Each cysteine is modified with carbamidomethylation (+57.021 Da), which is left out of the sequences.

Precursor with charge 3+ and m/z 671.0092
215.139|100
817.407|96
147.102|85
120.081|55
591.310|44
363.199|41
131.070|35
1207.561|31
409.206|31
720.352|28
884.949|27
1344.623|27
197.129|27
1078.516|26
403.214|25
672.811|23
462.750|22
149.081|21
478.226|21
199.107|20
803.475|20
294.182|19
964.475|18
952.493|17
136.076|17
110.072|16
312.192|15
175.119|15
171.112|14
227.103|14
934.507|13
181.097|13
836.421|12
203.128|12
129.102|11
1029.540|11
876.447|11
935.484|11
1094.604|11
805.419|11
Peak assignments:
175.119	y1
363.199	y3
478.226	y4
591.310	y5
720.352	y6
817.407	y7
409.206	y7++
964.475	y8
1078.516	y9
1207.561	y10
1344.623	y11
672.811	y11++
836.421	y14++
884.949	y15++
1029.540	b9-H2O
215.139	a2
312.192	a3
171.112	int PT-CO
181.097	int PT-H2O
199.107	int PT
227.103	int PE
110.072	immonium H
120.081	immonium F
Likeliest peptide: ELPTLLHENFPELDTSR (high, 99%)
Mods: none | Calculated mass: 2010.0058 Da | Precursor error: -0.0 ppm | Intensity explained: 65% | Bonds covered: 12 of 16 | From protein: S-formylglutathione hydrolase (LOC101260331, A0A3Q7FYL1) | Protein positions: 129-145 | Taxon: Solanum lycopersicum | Neutral mass: 2010.006 Da | Stretches of unproven order: E1-L2, T4-L6, T15-S16

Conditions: Derived from Solanum lycopersicum. Sample conditions: strain: Micro-Tom; material: stamens from 10 mm floral buds. Peptides were produced with trypsin as the protease. Instrument = Q Exactive.